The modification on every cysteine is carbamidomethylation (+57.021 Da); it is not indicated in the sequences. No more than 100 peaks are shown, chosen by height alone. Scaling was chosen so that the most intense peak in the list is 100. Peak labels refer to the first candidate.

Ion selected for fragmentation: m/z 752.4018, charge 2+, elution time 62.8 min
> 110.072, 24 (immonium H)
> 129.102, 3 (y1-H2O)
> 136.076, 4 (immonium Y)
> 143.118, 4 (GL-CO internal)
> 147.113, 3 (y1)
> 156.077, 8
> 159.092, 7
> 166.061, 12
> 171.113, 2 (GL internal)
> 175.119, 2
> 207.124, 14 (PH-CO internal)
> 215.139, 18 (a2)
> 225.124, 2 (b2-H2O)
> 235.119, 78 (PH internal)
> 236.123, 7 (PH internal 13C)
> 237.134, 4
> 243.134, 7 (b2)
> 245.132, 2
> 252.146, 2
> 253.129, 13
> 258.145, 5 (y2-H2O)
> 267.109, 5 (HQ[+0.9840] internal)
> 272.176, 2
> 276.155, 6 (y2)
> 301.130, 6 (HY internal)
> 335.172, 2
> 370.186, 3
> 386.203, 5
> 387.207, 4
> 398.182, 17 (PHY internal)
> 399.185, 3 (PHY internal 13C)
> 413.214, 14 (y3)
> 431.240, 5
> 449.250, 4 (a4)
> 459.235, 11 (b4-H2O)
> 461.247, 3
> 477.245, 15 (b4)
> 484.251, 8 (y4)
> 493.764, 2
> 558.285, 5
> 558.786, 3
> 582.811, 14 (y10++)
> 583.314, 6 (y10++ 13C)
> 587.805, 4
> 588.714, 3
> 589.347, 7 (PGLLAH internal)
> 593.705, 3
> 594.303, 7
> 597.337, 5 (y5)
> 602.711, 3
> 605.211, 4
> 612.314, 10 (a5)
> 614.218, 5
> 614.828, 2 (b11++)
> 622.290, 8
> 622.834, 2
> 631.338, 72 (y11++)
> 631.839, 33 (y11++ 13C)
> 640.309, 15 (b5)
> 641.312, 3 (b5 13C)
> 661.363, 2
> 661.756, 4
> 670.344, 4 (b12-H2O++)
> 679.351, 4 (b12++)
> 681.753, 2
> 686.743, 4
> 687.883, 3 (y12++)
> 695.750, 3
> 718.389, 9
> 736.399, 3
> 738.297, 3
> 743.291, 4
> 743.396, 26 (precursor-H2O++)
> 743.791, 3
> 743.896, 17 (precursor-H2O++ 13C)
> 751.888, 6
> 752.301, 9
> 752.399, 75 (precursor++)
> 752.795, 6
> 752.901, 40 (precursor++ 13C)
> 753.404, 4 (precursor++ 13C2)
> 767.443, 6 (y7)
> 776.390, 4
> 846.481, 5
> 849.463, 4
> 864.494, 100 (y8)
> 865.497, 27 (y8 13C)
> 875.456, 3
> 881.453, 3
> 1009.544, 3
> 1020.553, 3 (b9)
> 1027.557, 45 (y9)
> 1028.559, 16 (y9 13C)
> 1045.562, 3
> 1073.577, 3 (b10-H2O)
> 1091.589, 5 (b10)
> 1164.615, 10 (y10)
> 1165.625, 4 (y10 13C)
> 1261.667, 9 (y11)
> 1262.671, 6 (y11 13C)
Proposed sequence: ELPHYPGLLAHQ[+0.9840]K [secure]
Modified residues: deamidation on Q12; Elemental formula: C70H106N18O19; From protein: Mucin-7 (MUC7, Q8TAX7); Location: 44-56; Observed mass: 1502.789 Da; Stretches of unproven order: G7-L8

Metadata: The sample was prepared from Homo sapiens. Sample details: material: saliva; clinical group: healthy; fraction: 6. Fragmentation mode: HCD.